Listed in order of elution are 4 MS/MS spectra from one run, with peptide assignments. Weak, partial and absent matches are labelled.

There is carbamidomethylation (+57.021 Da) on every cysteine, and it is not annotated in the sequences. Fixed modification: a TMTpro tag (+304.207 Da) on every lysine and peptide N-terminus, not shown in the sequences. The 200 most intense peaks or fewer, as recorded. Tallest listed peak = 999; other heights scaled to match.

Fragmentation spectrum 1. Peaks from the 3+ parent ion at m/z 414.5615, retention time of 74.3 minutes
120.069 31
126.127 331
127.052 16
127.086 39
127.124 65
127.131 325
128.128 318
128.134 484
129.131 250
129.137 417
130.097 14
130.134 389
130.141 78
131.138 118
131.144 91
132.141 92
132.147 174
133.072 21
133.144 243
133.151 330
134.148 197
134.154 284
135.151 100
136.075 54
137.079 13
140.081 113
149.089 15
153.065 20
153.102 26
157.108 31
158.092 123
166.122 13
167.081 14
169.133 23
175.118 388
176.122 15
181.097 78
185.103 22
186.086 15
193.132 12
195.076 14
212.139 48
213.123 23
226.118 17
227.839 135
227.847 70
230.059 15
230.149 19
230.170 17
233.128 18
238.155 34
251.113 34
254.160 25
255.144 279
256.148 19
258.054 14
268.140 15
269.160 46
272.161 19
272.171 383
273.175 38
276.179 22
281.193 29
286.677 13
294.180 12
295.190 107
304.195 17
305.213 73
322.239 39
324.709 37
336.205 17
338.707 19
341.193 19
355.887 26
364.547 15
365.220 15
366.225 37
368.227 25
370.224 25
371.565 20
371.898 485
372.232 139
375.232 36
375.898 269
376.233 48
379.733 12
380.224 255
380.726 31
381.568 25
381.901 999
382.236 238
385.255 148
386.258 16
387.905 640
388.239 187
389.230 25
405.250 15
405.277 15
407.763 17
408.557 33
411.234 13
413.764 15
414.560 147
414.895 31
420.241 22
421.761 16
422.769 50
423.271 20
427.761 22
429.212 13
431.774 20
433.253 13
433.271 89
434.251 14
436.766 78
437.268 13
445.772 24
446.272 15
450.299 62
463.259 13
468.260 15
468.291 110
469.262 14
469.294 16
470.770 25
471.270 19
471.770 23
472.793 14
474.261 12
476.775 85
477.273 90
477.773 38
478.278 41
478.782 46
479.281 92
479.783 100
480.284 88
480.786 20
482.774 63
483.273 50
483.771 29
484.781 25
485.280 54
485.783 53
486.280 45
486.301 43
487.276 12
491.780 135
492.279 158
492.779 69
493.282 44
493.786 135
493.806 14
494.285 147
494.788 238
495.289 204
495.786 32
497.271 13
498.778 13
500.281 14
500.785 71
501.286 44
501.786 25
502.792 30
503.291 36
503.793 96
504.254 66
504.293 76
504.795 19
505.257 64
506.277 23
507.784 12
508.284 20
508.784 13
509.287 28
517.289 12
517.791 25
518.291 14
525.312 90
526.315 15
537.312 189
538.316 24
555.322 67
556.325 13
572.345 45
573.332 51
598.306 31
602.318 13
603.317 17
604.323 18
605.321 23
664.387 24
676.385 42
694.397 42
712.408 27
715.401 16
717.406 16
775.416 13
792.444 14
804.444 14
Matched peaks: y(1) +R (175.118), y(2) +P (272.171), y(3) +L (385.255), y(3)^2 (193.132), y(4) +T (486.301), b(1) +Q (433.271), b(2)^2 +R (295.190), b(4)^2 +S[+79.9663]T (429.212), y(1)-18 (157.108), y(1)-17 (158.092), y(2)-18 (254.160), y(2)-17 (255.144), y(3)-17 (368.227), y(4)-18 (468.291), y(5)-98 (555.322), b(2)-17 (572.345), b(2)-17^2 (286.677), b(4)-98^2 (380.224), b(5)-98^2 (436.766), a(1) (405.277), precursor-98^3 (381.901), precursor-18^3 (408.557), precursor^3 (414.560), intact tag (305.213), reporter (126.127), reporter (127.124), reporter (127.131), reporter (128.128), reporter (128.134), reporter (129.131), reporter (129.137), reporter (130.134), reporter (130.141), reporter (131.138), reporter (131.144), reporter (132.141), reporter (132.147), reporter (133.144), reporter (133.151), reporter (134.148), reporter (134.154), reporter (135.151), y(1)+i (176.122), y(2)-17+i (256.148), y(2)+i (273.175), b(4)-98^2+i (380.726), precursor-98^3+i (382.236), y(3)+i (386.258), precursor^3+i (414.895), b(5)-98^2+i (437.268), y(4)-18+i (469.294), y(5)-98+i (556.325)
ID: QRS[+79.9663]TLPR
Estimated probability: 70%
Not ruled out: QRST[+79.9663]LPR, probability 25%
Observed mass: 1240.663 Da

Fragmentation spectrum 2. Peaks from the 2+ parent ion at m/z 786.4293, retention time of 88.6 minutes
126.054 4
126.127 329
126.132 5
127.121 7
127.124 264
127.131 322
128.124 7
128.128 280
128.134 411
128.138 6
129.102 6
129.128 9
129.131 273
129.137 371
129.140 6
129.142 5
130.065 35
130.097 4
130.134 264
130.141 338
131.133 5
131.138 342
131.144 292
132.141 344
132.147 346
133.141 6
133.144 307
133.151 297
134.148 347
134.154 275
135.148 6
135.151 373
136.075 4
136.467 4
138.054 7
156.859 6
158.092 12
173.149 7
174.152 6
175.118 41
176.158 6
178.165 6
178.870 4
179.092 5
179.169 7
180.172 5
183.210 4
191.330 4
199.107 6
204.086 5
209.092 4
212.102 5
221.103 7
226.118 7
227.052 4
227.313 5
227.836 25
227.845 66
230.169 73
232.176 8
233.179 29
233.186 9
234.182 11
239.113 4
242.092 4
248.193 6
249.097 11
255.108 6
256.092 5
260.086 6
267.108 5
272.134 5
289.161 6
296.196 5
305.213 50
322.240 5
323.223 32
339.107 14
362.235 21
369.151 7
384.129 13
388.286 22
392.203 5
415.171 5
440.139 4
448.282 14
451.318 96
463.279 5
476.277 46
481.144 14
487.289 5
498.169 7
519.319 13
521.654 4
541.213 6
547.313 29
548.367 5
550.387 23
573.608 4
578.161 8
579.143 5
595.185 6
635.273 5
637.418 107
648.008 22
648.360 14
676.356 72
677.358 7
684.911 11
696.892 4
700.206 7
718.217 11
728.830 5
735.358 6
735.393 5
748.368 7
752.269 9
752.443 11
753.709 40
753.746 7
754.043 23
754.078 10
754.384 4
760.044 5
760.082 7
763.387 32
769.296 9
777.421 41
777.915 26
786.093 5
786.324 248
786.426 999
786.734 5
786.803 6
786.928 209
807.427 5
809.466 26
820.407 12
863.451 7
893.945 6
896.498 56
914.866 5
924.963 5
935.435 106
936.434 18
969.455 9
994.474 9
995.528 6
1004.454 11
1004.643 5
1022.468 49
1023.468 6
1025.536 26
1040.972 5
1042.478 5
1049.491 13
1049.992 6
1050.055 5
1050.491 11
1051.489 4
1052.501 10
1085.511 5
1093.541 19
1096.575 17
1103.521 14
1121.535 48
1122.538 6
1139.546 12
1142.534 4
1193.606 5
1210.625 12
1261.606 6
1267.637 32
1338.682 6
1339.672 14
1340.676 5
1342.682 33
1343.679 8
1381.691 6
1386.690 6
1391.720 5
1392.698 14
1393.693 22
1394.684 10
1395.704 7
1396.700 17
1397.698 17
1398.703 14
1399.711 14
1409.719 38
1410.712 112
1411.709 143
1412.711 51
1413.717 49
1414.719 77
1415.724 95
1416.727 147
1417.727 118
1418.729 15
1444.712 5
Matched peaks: y(1) +K (451.318), y(2) +V (550.387), y(3) +S (637.418), y(4) +D (752.443), y(5) +G (809.466), y(6) +S (896.498), y(7) +E (1025.536), y(8) +A (1096.575), y(9) +N (1210.625), b(1) +G (362.235), b(2) +N (476.277), b(3) +A (547.313), b(4) +E (676.356), b(5) +S (763.387), b(6) +G (820.407), b(7) +D (935.435), b(8) +S (1022.468), b(9) +V (1121.535), b(8)-18 (1004.454), b(9)-18 (1103.521), a(2) (448.282), a(3) (519.319), a(4) (648.360), a(5) (735.393), a(8) (994.474), a(9) (1093.541), precursor-18^2 (777.421), precursor^2 (786.426), int(SGD) (260.086), intact tag (305.213), reporter (126.127), reporter (126.132), reporter (127.121), reporter (127.124), reporter (127.131), reporter (128.124), reporter (128.128), reporter (128.134), reporter (128.138), reporter (129.128), reporter (129.131), reporter (129.137), reporter (129.140), reporter (129.142), reporter (130.134), reporter (130.141), reporter (131.133), reporter (131.138), reporter (131.144), reporter (132.141), reporter (132.147), reporter (133.141), reporter (133.144), reporter (133.151), reporter (134.148), reporter (134.154), reporter (135.148), reporter (135.151), b(4)+i (677.358), precursor^2+i (786.928), b(7)+i (936.434), b(8)+i (1023.468), b(9)+i (1122.538)
ID: GNAESGDSVK
Estimated probability: 99%
Chemical formula: C53[13C]14H112N14[15N]4O24
Error: -0.5 ppm
Backbone bonds with an ion: 9 of 9
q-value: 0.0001
Source protein: SR-related and CTD-associated factor 4 (SCAF4, O95104)
Residues: 794-803
Observed mass: 1570.844 Da

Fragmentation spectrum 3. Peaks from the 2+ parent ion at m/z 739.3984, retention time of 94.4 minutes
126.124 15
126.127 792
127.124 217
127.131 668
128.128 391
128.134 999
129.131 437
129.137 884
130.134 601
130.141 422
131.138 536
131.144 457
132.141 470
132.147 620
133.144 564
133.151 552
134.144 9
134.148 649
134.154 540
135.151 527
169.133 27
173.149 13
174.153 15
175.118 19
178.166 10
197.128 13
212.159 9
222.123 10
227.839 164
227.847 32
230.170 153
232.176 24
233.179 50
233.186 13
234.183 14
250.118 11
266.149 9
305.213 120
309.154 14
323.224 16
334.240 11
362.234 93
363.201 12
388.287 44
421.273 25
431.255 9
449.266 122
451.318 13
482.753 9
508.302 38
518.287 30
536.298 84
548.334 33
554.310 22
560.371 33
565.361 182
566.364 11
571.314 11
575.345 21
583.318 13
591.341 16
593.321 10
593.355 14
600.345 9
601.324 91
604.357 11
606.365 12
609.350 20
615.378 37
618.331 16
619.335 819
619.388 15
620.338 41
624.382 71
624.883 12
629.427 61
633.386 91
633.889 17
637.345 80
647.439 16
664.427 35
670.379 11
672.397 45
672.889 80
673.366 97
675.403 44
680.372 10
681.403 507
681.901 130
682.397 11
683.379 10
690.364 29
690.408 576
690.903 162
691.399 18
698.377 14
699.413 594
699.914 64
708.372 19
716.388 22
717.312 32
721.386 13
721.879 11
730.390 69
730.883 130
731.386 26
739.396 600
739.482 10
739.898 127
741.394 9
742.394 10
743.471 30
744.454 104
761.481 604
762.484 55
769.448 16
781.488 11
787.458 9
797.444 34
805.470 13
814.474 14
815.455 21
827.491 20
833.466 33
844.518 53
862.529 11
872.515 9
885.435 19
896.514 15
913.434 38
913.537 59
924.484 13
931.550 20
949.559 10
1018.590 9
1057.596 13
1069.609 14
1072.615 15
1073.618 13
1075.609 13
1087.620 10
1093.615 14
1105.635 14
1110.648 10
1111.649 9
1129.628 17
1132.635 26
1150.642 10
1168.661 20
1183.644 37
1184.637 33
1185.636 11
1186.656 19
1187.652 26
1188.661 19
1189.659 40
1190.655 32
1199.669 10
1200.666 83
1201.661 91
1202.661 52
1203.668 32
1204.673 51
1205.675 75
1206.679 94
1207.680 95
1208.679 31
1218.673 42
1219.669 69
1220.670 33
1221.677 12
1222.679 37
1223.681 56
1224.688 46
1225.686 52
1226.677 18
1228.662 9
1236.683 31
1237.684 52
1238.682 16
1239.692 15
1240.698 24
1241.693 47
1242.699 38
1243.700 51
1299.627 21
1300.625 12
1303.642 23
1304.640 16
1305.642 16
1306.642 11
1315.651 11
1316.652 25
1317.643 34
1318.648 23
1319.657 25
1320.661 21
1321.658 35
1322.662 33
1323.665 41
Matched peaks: y(2) +KN (565.361), y(3) +V (664.427), y(4) +P (761.481), b(1) +G (362.234), b(2) +S (449.266), b(3) +S (536.298), b(4) +T[+79.9663] (717.312), b(6) +PV (913.434), b(7)^2 +K (673.366), y(2)-17 (548.334), y(4)-18 (743.471), y(4)-17 (744.454), y(5)-98 (844.518), y(5)-18 (924.484), y(6)-98 (931.550), y(7)-98 (1018.590), b(2)-18 (431.255), b(3)-18 (518.287), b(4)-98 (619.335), b(5)-98 (716.388), b(6)-98 (815.455), b(7)-98^2 (624.382), a(1) (334.240), a(2) (421.273), a(3) (508.302), a(6) (885.435), precursor-98^2 (690.408), precursor-18^2 (730.390), precursor-17^2 (730.883), precursor^2 (739.396), int(PV-28) (169.133), int(PV) (197.128), int(PVK) (629.427), intact tag (305.213), reporter (126.124), reporter (126.127), reporter (127.124), reporter (127.131), reporter (128.128), reporter (128.134), reporter (129.131), reporter (129.137), reporter (130.134), reporter (130.141), reporter (131.138), reporter (131.144), reporter (132.141), reporter (132.147), reporter (133.144), reporter (133.151), reporter (134.144), reporter (134.148), reporter (134.154), reporter (135.151), y(2)+i (566.364), b(4)-98+i (620.338), b(7)-98^2+i (624.883), precursor-17^2+i (731.386), precursor^2+i (739.898), y(4)+i (762.484)
ID: GSST[+79.9663]PVKN
Estimated probability: 99%
Chemical formula: C48[13C]14H107N12[15N]4O22P
Error: -0.8 ppm
Backbone bonds with an ion: 7 of 7
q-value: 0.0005
Source protein: Dynactin subunit 6 (DCTN6, O00399)
Residues: 183-190
Observed mass: 1476.782 Da

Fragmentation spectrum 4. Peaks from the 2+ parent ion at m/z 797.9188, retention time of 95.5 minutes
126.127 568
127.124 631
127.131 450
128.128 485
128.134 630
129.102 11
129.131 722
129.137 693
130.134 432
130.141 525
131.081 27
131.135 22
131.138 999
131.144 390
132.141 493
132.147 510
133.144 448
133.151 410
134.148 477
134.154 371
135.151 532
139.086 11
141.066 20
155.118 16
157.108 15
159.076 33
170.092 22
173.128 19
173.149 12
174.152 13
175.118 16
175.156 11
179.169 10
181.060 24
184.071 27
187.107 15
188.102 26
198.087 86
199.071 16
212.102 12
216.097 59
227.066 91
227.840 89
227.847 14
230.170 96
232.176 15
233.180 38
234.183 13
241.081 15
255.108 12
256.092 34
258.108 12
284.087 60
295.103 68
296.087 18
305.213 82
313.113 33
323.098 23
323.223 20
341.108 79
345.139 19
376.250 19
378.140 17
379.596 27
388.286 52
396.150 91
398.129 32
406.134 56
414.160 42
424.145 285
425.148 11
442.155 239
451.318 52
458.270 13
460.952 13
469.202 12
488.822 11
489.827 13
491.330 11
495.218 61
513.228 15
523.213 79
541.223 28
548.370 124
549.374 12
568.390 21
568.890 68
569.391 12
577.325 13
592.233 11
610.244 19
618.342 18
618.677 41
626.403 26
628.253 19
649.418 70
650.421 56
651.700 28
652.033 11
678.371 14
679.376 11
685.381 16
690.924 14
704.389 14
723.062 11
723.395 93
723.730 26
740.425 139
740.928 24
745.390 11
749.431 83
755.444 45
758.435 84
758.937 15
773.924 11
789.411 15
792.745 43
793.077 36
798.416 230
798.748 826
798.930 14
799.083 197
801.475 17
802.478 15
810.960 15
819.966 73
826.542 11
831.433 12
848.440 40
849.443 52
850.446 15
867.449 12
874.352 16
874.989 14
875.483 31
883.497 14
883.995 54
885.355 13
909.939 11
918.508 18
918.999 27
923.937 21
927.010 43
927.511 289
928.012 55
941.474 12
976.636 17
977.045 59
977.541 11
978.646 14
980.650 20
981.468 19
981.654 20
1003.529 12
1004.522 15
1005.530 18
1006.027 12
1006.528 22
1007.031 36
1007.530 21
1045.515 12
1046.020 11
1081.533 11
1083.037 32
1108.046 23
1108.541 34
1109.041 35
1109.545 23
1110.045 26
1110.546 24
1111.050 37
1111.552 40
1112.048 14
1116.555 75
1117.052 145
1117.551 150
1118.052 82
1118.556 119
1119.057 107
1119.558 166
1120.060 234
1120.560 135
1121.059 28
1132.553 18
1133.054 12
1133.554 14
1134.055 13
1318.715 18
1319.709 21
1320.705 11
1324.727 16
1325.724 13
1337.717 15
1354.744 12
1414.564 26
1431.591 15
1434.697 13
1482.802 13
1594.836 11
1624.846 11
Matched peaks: y(1) +K (451.318), y(3) +PT (649.418), y(7) (1132.553), b(1) +A (376.250), b(3) +SN (577.325), b(4) +T (678.371), b(6)-98 (848.440), precursor-17^2 (789.411), precursor (1594.836), intact tag (305.213), reporter (126.127), reporter (127.124), reporter (127.131), reporter (128.128), reporter (128.134), reporter (129.131), reporter (129.137), reporter (130.134), reporter (130.141), reporter (131.135), reporter (131.138), reporter (131.144), reporter (132.141), reporter (132.147), reporter (133.144), reporter (133.151), reporter (134.148), reporter (134.154), reporter (135.151), y(3)+i (650.421), b(4)+i (679.376), y(7)+i (1133.554)
ID: ASNTST[+79.9663]PTK
Estimated probability: 55%
Not ruled out: ASNTS[+79.9663]TPTK, probability 10%; ASNT[+79.9663]STPTK, probability 10%; AS[+79.9663]NTSTPTK, probability 10%
Source protein: Cyclin-dependent kinase 13 (CDK13, Q14004)
Residues: 489-497
Observed mass: 1593.823 Da

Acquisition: Biological source: Homo sapiens. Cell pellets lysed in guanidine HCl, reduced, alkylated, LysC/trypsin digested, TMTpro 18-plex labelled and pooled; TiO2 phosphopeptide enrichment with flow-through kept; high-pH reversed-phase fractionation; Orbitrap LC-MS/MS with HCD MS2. Conditions of this sample: method: TMTpro 18-plex, Orbitrap HCD MS2. Protein digestion was performed with trypsin. Fragmentation = HCD.